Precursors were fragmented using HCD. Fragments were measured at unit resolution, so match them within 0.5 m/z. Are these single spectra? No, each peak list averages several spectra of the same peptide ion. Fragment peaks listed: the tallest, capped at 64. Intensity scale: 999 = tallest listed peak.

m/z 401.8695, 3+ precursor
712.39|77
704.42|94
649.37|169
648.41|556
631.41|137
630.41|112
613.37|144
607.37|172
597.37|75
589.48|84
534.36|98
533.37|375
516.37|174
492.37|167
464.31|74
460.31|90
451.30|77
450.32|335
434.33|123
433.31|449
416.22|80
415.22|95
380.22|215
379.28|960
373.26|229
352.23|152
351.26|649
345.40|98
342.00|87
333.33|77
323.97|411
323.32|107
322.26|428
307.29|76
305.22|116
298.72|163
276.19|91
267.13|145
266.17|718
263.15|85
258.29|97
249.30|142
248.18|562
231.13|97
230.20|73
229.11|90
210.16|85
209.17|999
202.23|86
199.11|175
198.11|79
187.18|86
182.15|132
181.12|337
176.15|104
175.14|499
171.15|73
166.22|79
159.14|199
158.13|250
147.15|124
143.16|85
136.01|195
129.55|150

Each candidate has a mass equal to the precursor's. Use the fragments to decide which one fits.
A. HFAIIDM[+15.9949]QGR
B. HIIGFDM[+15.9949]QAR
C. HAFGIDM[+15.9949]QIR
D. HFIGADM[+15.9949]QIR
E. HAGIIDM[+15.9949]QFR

Result: E, HAGIIDM[+15.9949]QFR. Looking at matched b and y ions, we get 4 for A, 6 for B, 5 for C, 6 for D and 12 for E.

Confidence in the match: confident
What each peak is: [(158.13, "y1-NH3"), (175.14, "y1"), (181.12, "a2"), (209.17, "b2"), (248.18, "b3-H2O"), (266.17, "b3"), (305.22, "y2-NH3"), (322.26, "y2"), (379.28, "b4"), (380.22, "b4 13C"), (450.32, "y3"), (451.30, "y3 13C"), (492.37, "b5"), (597.37, "y4"), (607.37, "b6"), (712.39, "y5")]